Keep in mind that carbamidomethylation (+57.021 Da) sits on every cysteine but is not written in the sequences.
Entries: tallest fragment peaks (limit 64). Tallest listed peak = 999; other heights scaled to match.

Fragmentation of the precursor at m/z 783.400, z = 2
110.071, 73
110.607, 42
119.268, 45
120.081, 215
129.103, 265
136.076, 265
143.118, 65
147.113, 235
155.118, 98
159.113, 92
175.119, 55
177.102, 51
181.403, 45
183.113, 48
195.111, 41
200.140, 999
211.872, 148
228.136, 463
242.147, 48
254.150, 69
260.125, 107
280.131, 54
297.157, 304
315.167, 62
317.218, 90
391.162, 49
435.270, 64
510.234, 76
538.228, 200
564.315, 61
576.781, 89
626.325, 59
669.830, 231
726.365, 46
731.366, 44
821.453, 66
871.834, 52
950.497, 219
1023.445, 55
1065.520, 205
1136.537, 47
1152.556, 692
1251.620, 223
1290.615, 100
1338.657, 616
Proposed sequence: NISVSDEEKEIFR (90%)
Mods: none
Theoretical neutral mass: 1564.7733 Da
Share of listed intensity explained: 65%
Protein match: PTS system, mannose/fructose/sorbose IIB component (CD630_04920, Q188T4)
Residues: 119-131
Precursor neutral mass: 1564.785 Da
Residues the ladder does not order: E8-K9, I11-F12
Annotation: 175.119 y1; 435.270 y3; 564.315 y4; 821.453 y6; 950.497 y7; 1065.520 y8; 1152.556 y9; 576.781 y9^2+; 1251.620 y10; 626.325 y10^2+; 1338.657 y11; 669.830 y11^2+; 726.365 y12^2+; 228.136 b2; 315.167 b3; 297.157 b3-H2O; 200.140 a2; 120.081 F immonium

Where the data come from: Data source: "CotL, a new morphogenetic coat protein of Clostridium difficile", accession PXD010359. Sampled organism(s): Clostridioides difficile 630. Experimental condition: strain: 630; material: spores; extract: total spore proteins, urea 8 M. Digestion: trypsin. Acquisition: HCD on Q Exactive HF.